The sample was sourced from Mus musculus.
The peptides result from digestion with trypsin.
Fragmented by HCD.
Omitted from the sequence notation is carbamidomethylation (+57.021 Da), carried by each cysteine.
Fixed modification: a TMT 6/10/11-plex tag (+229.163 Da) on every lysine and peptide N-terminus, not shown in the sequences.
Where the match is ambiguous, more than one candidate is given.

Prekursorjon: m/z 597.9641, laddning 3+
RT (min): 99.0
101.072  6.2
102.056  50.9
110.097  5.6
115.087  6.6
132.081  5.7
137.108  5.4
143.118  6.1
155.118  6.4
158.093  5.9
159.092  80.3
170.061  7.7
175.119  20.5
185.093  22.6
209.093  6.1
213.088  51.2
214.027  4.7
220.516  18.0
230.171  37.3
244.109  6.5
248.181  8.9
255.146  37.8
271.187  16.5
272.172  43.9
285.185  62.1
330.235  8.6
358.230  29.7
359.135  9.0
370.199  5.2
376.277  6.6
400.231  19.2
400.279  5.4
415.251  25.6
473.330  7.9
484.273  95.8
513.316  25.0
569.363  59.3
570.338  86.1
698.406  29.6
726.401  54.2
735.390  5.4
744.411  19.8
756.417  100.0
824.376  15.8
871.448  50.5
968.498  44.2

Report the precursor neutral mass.
1790.870 Da, where the mass equals 3 times (m/z − 1.00728).

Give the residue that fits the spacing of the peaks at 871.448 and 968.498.
Peak-to-peak difference 97.050; matches proline (P), residue mass 97.053.

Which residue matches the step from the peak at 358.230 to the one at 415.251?
Gap: 57.021 | Match: glycine (G) | Residue mass: 57.021

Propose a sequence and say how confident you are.
QGS(+79.97)LEPDWGLQPR (near certain)

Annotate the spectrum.
101.07 imm Q, 102.06 imm E, 158.09 y1-NH3, 159.09 imm W, 175.12 y1, 185.09 internal PD-CO, 213.09 internal PD, 230.17 cleaved tag, 244.11 internal WG, 255.15 y2-NH3, 272.17 y2, 330.24 a1, 358.23 b1, 359.14 internal DWG, 370.20 y6-NH3 2+, 400.23 y3, 415.25 b2, 484.27 b3-H3PO4, 513.32 y4, 570.34 y5, 726.40 b5-H3PO4, 756.42 y6, 824.38 b5, 871.45 y7, 968.50 y8